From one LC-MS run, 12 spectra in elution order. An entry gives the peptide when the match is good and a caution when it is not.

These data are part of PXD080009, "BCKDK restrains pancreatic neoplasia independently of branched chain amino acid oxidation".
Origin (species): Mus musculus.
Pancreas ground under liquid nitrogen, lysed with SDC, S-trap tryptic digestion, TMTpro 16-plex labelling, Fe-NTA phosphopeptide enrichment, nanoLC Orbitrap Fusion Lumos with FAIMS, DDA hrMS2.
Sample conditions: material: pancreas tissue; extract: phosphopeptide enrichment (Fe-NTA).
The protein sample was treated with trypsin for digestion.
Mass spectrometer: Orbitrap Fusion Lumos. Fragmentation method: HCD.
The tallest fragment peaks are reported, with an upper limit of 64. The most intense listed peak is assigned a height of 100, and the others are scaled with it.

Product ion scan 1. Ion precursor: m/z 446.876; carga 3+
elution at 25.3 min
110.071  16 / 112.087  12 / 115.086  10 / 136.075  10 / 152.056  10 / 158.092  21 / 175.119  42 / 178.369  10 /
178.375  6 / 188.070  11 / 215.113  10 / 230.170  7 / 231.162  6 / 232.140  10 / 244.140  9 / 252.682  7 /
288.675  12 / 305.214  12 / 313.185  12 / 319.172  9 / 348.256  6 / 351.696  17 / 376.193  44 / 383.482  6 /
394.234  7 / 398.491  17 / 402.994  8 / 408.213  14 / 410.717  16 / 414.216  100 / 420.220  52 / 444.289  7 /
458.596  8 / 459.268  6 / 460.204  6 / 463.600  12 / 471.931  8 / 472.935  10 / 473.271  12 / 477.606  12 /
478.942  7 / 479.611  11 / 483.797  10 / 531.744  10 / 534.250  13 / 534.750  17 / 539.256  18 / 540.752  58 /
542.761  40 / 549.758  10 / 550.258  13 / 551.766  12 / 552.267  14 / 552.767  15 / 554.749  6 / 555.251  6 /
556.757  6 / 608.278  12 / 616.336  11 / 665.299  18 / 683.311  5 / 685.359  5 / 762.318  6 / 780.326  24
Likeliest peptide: [+304.2071]-RDGS[+79.9663]YGSGR
Match confidence: very high
Runners-up: none
Mods: a TMTpro tag on the N-terminus and phosphorylation on S4; Formula: C45[13C]7H85N16[15N]2O21P; Organism: Mus musculus; Precursor neutral mass: 1337.606 Da
Peak labels:
- 112.087: imm(R-NH3)
- 136.075: imm(Y)
- 158.092: y1-NH3
- 175.119: y1
- 215.113: y2-NH3
- 231.162: b1 2+
- 232.140: y2
- 288.675: b2 2+
- 305.214: tag ion
- 319.172: y3
- 351.696: b4-H3PO4 2+
- 376.193: y4
- 414.216: p-H3PO4 3+
- 539.256: y5
- 608.278: y6-H3PO4
- 616.336: b3-NH3
- 665.299: y7-H3PO4
- 780.326: y8-H3PO4

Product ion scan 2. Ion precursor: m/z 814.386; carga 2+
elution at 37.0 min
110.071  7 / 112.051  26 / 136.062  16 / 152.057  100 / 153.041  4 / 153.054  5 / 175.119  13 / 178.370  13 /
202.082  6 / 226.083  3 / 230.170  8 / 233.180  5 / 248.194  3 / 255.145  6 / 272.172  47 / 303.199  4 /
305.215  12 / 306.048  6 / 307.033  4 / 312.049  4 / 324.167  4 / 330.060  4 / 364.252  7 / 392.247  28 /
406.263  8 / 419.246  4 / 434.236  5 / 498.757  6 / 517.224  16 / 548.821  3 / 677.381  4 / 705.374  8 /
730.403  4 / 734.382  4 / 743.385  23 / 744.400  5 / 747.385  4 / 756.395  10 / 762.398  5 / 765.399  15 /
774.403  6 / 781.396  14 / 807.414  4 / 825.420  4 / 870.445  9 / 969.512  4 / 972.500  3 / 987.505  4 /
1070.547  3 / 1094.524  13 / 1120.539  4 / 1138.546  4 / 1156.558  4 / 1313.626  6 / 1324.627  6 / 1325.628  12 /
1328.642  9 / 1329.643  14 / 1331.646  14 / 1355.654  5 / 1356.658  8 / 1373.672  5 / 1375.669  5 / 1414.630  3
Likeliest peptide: [+304.2071]-SPSEGPGATTS[+79.9663]PR
Match confidence: high
Runners-up: [+304.2071]-SPSEGPGAT[+79.9663]TSPR, very low
Mods: a TMTpro tag on the N-terminus and phosphorylation on S11; Formula: C58[13C]7H108N17[15N]2O27P; Organism: Mus musculus; Precursor neutral mass: 1626.757 Da
Peak labels (best match):
- 175.119: y1
- 255.145: y2-NH3
- 272.172: y2
- 305.215: tag ion
- 364.252: a1
- 392.247: b1
- 677.381: a4
- 705.374: b4
- 762.398: b5
- 765.399: p-H3PO4 2+
- 825.420: y9-H3PO4
- 987.505: b8
- 1070.547: b9-H2O
- 1138.546: y12-H3PO4

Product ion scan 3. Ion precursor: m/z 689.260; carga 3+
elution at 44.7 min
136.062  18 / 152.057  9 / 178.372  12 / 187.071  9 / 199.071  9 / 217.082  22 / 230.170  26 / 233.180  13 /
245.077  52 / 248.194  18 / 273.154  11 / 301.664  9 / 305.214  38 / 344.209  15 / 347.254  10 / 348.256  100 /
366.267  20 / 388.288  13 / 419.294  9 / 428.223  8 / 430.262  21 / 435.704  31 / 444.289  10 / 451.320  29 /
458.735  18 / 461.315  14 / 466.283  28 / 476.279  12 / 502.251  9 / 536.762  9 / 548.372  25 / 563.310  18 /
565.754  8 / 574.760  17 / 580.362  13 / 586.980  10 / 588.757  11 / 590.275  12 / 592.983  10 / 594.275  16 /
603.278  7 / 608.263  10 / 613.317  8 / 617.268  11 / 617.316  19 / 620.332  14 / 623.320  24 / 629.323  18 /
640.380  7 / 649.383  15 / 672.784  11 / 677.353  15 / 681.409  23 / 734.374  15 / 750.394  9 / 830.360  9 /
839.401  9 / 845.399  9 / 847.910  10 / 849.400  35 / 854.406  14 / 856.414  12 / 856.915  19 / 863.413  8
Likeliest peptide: [+304.2071]-GGGSGGGDES[+79.9663]EGEEVDED
Match confidence: high
Runners-up: none
Mods: a TMTpro tag on the N-terminus and phosphorylation on S10; Formula: C70[13C]7H118N19[15N]2O43P; Organism: Mus musculus; Precursor neutral mass: 2064.758 Da
Peak labels:
- 245.077: y2-H2O
- 305.214: tag ion
- 476.279: b3
- 563.310: b4
- 620.332: b5
- 677.353: b6
- 734.374: b7
- 849.400: b8

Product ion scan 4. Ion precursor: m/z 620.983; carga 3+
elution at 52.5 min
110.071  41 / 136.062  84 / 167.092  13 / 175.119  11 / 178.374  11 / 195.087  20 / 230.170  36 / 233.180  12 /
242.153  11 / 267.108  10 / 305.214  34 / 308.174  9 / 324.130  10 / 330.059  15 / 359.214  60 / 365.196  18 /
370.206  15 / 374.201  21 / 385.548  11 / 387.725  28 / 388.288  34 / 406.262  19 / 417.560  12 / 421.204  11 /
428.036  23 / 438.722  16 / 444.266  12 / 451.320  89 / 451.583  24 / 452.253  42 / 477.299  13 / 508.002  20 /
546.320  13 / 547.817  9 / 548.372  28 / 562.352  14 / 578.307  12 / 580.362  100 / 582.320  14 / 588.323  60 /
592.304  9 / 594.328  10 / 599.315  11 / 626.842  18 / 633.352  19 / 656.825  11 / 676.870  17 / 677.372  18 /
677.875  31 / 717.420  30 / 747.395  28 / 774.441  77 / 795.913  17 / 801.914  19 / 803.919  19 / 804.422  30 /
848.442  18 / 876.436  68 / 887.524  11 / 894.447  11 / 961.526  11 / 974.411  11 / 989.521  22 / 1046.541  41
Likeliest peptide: [+304.2071]-TAS[+79.9663]SNEIGHEK[+304.2071]
Match confidence: moderate
Runners-up: [+304.2071]-TASS[+79.9663]NEIGHEK[+304.2071], very low
Organism: Mus musculus; Precursor neutral mass: 1859.927 Da
Peak labels (best match):
- 110.071: imm(H)
- 167.092: int GH-CO
- 195.087: int GH
- 267.108: int HE
- 305.214: tag ion
- 308.174: int IGH
- 324.130: int GHE
- 359.214: y3 2+
- 387.725: y4 2+
- 406.262: b1
- 444.266: y5 2+
- 451.320: y1
- 477.299: b2
- 546.320: b3-H3PO4
- 562.352: y2-H2O
- 580.362: y2
- 588.323: p-H3PO4 3+
- 592.304: b9-H3PO4 2+
- 633.352: b4-H3PO4
- 656.825: b10-H3PO4 2+
- 717.420: y3
- 747.395: b5-H3PO4
- 774.441: y4
- 876.436: b6-H3PO4
- 887.524: y5
- 974.411: b6
- 989.521: b7-H3PO4
- 1046.541: b8-H3PO4

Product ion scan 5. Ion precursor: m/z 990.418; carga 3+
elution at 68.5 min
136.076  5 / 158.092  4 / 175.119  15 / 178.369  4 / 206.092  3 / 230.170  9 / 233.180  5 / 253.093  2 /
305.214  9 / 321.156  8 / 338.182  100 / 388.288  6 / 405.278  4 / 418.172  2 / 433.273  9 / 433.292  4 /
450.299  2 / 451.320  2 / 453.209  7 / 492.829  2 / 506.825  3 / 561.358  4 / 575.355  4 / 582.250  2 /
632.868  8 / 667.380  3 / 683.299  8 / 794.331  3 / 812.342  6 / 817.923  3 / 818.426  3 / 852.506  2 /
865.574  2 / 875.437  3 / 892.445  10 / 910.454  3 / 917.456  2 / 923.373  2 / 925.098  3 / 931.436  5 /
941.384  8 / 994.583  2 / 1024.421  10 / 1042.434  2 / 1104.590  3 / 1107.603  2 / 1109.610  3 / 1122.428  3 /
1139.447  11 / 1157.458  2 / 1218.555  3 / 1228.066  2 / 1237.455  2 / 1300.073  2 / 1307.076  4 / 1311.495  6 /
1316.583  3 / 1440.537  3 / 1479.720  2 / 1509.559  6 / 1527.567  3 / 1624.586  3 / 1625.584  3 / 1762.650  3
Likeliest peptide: [+304.2071]-QK[+304.2071]FHDS[+79.9663]EGDDT[+79.9663]EETEDYR
Match confidence: very high
Runners-up: none
Mods: a TMTpro tag on the N-terminus, a TMTpro tag on K2, phosphorylation on S6 and phosphorylation on T11; Formula: C106[13C]14H181N27[15N]4O52P2; Organism: Mus musculus; Precursor neutral mass: 2968.232 Da
Peak labels:
- 136.076: imm(Y)
- 158.092: y1-NH3
- 175.119: y1
- 253.093: int HD
- 305.214: tag ion
- 321.156: y2-NH3
- 338.182: y2
- 405.278: a1
- 433.273: b1
- 433.292: b2 2+
- 453.209: y3
- 506.825: b3 2+
- 575.355: b4 2+
- 582.250: y4
- 632.868: b5 2+
- 667.380: b6-H3PO4 2+
- 683.299: y5
- 794.331: y6-H2O
- 812.342: y6
- 817.923: b9-H3PO4 2+
- 818.426: b9-H3PO4 2+ isotope
- 865.574: b2
- 875.437: b10-H3PO4 2+
- 923.373: y7-H2O
- 941.384: y7
- 1024.421: y8-H3PO4
- 1139.447: y9-H3PO4
- 1311.495: y11-H3PO4
- 1440.537: y12-H3PO4

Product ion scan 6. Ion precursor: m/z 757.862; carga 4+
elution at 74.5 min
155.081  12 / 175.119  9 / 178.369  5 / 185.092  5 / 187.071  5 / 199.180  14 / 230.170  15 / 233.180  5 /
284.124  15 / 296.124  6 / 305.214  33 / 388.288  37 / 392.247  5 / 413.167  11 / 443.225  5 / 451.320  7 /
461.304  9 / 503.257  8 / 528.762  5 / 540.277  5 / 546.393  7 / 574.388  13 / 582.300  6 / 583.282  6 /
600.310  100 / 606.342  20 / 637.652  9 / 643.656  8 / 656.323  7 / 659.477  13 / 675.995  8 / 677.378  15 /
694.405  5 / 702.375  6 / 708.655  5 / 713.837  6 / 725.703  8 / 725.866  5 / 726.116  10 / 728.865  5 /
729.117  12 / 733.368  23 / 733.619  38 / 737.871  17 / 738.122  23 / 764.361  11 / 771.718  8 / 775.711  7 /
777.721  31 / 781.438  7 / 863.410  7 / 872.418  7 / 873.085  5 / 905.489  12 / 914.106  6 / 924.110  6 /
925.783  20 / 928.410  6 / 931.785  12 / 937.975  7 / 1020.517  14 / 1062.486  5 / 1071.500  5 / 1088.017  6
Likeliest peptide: [+304.2071]-SVDALDDINRPGSTESGRSS[+79.9663]PPSSGR
Match confidence: low
Runners-up: [+304.2071]-SVDALDDINRPGSTESGRS[+79.9663]SPPSSGR, very low; [+304.2071]-SVDALDDINRPGSTES[+79.9663]GRSSPPSSGR, very low
Organism: Mus musculus; Precursor neutral mass: 3027.419 Da
Peak labels (best match):
- 175.119: y1
- 305.214: tag ion
- 392.247: b1
- 503.257: y5
- 528.762: y11-H3PO4 2+
- 582.300: y6-H2O
- 583.282: y6-NH3
- 600.310: y6
- 606.342: b3
- 677.378: b4
- 702.375: b10 2+
- 708.655: y20 3+
- 725.703: b18 3+
- 733.368: p-H3PO4 4+
- 733.619: p-H3PO4 4+ isotope
- 764.361: y16-H3PO4 2+
- 905.489: b6
- 937.975: b15 2+
- 1020.517: b7
- 1062.486: y20 2+

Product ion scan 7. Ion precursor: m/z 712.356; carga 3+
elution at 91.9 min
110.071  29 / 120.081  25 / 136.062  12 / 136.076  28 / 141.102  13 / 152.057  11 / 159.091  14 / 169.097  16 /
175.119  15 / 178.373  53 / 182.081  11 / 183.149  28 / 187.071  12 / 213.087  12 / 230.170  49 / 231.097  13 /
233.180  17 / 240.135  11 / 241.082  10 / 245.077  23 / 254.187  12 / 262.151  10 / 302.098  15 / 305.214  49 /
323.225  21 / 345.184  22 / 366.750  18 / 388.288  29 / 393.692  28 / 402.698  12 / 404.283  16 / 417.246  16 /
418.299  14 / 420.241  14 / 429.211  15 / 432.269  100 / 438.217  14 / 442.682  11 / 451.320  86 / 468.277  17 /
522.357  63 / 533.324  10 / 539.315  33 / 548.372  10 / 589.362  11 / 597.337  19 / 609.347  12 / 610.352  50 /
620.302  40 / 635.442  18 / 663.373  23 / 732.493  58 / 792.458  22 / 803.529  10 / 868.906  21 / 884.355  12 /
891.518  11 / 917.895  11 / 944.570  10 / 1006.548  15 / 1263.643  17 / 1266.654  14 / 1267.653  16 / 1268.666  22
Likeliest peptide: [+304.2071]-DMS[+79.9663]PSAETEAPLAK[+304.2071]
Match confidence: very high
Runners-up: none
Mods: a TMTpro tag on the N-terminus, phosphorylation on S3 and a TMTpro tag on K14; Formula: C76[13C]14H150N17[15N]4O33PS; Organism: Mus musculus; Precursor neutral mass: 2134.046 Da
Peak labels:
- 305.214: tag ion
- 366.750: y4 2+
- 420.241: b1
- 451.320: y1
- 522.357: y2
- 620.302: b3-H3PO4
- 635.442: y3
- 732.493: y4
- 803.529: y5
- 884.355: b5-H2O

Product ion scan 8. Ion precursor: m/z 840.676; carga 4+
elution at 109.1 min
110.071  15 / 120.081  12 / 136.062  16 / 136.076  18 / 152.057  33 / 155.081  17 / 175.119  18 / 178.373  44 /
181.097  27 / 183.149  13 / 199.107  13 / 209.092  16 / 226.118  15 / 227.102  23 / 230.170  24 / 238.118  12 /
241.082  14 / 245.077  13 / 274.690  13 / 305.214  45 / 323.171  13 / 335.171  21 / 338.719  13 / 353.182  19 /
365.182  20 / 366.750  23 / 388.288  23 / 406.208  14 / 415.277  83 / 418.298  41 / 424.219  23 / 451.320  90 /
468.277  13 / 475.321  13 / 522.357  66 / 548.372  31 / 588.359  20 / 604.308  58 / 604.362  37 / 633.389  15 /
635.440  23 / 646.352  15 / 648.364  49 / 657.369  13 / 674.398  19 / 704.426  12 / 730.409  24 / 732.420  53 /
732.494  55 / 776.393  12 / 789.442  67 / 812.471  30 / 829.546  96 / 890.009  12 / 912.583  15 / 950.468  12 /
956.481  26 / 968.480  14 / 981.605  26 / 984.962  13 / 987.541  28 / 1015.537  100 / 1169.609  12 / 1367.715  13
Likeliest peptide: [+304.2071]-LGEQGPEPGPTPPQTPT[+79.9663]PPST[+79.9663]PPLAK[+304.2071]
Match confidence: low
Runners-up: [+304.2071]-LGEQGPEPGPTPPQT[+79.9663]PTPPST[+79.9663]PPLAK[+304.2071], low; [+304.2071]-LGEQGPEPGPT[+79.9663]PPQTPTPPST[+79.9663]PPLAK[+304.2071], very low
Organism: Mus musculus; Precursor neutral mass: 3358.675 Da
Peak labels (best match):
- 155.081: int GP
- 181.097: int PT-H2O
- 199.107: int PT
- 209.092: int PE-H2O
- 226.118: int PQ
- 227.102: int PE
- 305.214: tag ion
- 323.171: int PPQ
- 353.182: int PGPT
- 366.750: y4 2+
- 415.277: y5 2+
- 418.298: b1
- 424.219: int TPPQ
- 451.320: y1
- 475.321: b2
- 522.357: y2
- 604.362: b3
- 635.440: y3
- 646.352: y9 2+
- 704.426: a4
- 732.420: b4
- 732.494: y4
- 789.442: b5
- 829.546: y5
- 912.583: y6-H3PO4
- 987.541: a7
- 1015.537: b7
- 1169.609: b9
- 1367.715: b11

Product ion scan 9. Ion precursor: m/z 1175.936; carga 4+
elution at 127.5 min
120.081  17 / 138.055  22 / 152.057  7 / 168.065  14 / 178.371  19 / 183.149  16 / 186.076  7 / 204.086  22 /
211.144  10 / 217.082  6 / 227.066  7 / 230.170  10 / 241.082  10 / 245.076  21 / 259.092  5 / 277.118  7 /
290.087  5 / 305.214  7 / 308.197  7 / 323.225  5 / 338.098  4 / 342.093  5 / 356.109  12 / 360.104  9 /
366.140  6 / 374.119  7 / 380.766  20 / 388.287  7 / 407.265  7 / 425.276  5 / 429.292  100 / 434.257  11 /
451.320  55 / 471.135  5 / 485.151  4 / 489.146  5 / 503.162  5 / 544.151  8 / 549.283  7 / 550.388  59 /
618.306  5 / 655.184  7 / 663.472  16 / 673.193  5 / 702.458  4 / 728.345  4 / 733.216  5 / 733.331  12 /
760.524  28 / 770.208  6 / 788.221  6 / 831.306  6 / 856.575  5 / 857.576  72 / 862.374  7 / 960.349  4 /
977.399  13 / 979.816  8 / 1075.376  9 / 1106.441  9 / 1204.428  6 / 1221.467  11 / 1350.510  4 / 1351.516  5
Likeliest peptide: [+304.2071]-EDS[+79.9663]DEDEDEEDEDDS[+79.9663]DEDEDDEEEDEFEPPIVK[+304.2071]
Match confidence: high
Runners-up: none
Mods: a TMTpro tag on the N-terminus, phosphorylation on S3, phosphorylation on S15 and a TMTpro tag on K33; Formula: C171[13C]14H270N36[15N]4O98P2; Organism: Mus musculus; Precursor neutral mass: 4699.715 Da
Peak labels:
- 120.081: imm(F)
- 183.149: int PI-CO
- 211.144: int PI
- 217.082: int DE-CO
- 227.066: int DE-H2O
- 241.082: int EE-H2O
- 245.076: int DE
- 259.092: int EE
- 277.118: int EF
- 305.214: tag ion
- 308.197: int PPI
- 342.093: int DED-H2O
- 356.109: int EDE-H2O
- 360.104: int DED
- 374.119: int EDE
- 380.766: y4 2+
- 407.265: int PPIV
- 429.292: y5 2+
- 434.257: b1
- 451.320: y1
- 489.146: int DEDE
- 503.162: int EDEE
- 549.283: b2
- 550.388: y2
- 618.306: b3-H3PO4
- 663.472: y3
- 733.331: b4-H3PO4
- 760.524: y4
- 831.306: b4
- 857.576: y5
- 862.374: b5-H3PO4
- 960.349: b5
- 977.399: b6-H3PO4
- 1075.376: b6
- 1106.441: b7-H3PO4
- 1204.428: b7
- 1221.467: b8-H3PO4
- 1350.510: b9-H3PO4
- 1351.516: b9-H3PO4 isotope

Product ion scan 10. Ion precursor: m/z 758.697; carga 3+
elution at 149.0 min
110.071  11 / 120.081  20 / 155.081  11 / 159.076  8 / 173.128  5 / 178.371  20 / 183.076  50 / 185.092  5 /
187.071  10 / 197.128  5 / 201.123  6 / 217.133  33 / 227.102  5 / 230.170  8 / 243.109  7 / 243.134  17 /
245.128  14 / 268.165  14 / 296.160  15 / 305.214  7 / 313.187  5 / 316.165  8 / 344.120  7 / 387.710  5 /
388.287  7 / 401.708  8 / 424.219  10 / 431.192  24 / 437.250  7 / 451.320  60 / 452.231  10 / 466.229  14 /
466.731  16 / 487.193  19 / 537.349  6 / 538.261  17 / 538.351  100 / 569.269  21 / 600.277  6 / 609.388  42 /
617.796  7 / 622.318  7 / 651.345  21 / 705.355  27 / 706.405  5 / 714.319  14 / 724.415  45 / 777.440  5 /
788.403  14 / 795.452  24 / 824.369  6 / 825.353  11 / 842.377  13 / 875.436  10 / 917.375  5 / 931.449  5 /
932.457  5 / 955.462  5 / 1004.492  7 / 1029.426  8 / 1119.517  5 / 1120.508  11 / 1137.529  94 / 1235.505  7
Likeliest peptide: [+42.0106]-S[+79.9663]AIQNLHSFDPFADASK[+304.2071]
Match confidence: very high
Runners-up: none
Mods: acetylation on the N-terminus, phosphorylation on S1 and a TMTpro tag on K17; Formula: C92[13C]7H150N23[15N]2O34P; Organism: Mus musculus; Precursor neutral mass: 2273.069 Da
Peak labels:
- 110.071: imm(H)
- 120.081: imm(F)
- 159.076: int AS
- 183.076: b2-H3PO4
- 187.071: int AD
- 217.133: int PF-CO
- 243.109: int QN
- 245.128: int PF
- 296.160: b3-H3PO4
- 305.214: tag ion
- 313.187: int AIQ
- 316.165: int PFA
- 424.219: b4-H3PO4
- 431.192: int DPFA
- 451.320: y1
- 487.193: int HSFD
- 538.261: b5-H3PO4
- 538.351: y2
- 569.269: b10-H3PO4 2+
- 609.388: y3
- 617.796: b11-H3PO4 2+
- 706.405: y4-H2O
- 724.415: y4
- 777.440: y5-H2O
- 788.403: b7-H3PO4
- 795.452: y5
- 875.436: b8-H3PO4
- 932.457: y14-NH3 2+
- 1137.529: b10-H3PO4
- 1235.505: b10

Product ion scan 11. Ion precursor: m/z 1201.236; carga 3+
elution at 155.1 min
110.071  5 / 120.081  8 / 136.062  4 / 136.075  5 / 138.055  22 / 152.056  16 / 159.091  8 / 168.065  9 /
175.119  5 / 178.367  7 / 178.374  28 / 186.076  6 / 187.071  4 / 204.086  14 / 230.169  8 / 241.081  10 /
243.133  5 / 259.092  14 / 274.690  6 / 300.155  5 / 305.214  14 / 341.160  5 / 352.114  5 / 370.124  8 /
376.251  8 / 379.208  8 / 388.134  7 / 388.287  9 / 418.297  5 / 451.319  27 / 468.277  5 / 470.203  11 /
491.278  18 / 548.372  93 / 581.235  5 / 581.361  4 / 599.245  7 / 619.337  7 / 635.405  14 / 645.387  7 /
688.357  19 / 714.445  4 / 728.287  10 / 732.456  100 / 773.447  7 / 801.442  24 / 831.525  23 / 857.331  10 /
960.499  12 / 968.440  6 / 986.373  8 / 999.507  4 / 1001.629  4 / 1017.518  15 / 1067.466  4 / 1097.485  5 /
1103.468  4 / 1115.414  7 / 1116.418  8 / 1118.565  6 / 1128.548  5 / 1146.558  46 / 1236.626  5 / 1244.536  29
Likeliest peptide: [+304.2071]-ADQS[+79.9663]ISEEPGWEEEEEELEGIVPSPK[+304.2071]
Match confidence: very high
Runners-up: none
Mods: a TMTpro tag on the N-terminus, phosphorylation on S4 and a TMTpro tag on K26; Formula: C141[13C]14H240N31[15N]4O60P; Organism: Mus musculus; Precursor neutral mass: 3600.686 Da
Peak labels:
- 159.091: imm(W)
- 187.071: int EG
- 241.081: int EE-H2O
- 243.133: int EL
- 259.092: int EE
- 274.690: y2 2+
- 300.155: int LEG
- 305.214: tag ion
- 341.160: int PGW
- 370.124: int EEE-H2O
- 376.251: b1
- 388.134: int EEE
- 451.319: y1
- 470.203: int EPGW
- 491.278: b2
- 548.372: y2
- 599.245: int PGWEE
- 619.337: b3
- 635.405: y3
- 688.357: b4-H3PO4
- 714.445: y4-H2O
- 728.287: int PGWEEE
- 732.456: y4
- 801.442: b5-H3PO4
- 831.525: y5
- 968.440: b6-H2O
- 1001.629: y7
- 1017.518: b7-H3PO4
- 1097.485: b7-H2O
- 1146.558: b8-H3PO4
- 1244.536: b8

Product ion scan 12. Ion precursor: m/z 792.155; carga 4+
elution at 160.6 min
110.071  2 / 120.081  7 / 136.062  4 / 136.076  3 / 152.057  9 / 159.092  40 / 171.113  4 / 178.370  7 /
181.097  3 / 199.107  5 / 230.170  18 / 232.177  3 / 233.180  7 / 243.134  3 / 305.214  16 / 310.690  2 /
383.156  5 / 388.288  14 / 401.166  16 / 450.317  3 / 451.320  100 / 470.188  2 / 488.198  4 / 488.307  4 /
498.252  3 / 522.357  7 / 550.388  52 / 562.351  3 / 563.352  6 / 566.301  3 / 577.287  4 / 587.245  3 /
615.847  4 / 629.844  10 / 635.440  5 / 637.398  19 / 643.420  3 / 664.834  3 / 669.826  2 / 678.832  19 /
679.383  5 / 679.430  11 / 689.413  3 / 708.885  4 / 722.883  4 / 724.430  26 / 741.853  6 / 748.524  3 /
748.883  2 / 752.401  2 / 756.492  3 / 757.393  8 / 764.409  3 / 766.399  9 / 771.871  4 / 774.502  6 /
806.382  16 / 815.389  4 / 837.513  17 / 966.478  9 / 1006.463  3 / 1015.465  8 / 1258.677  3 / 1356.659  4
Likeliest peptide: [+304.2071]-RLSNASAS[+79.9663]GQWSPTSDWILSWK[+304.2071]
Match confidence: low
Runners-up: [+304.2071]-RLSNAS[+79.9663]ASGQWSPTSDWILSWK[+304.2071], very low
Organism: Mus musculus; Precursor neutral mass: 3164.591 Da
Peak labels (best match):
- 159.092: imm(W)
- 171.113: int PT-CO
- 181.097: int PT-H2O
- 199.107: int PT
- 305.214: tag ion
- 310.690: y2-NH3 2+
- 401.166: int PTSD
- 451.320: y1
- 577.287: b8-H2O 2+
- 587.245: int PTSDW
- 629.844: b10-H3PO4 2+
- 637.398: y2
- 643.420: b3-H2O
- 669.826: b10-H2O 2+
- 678.832: b10 2+
- 722.883: b11-H3PO4 2+
- 724.430: y3
- 766.399: b12-H3PO4 2+
- 771.871: b11 2+
- 806.382: b12-H2O 2+
- 815.389: b12 2+
- 837.513: y4
- 966.478: b16-H3PO4 2+
- 1006.463: b16-H2O 2+
- 1015.465: b16 2+
- 1258.677: b10-H3PO4
- 1356.659: b10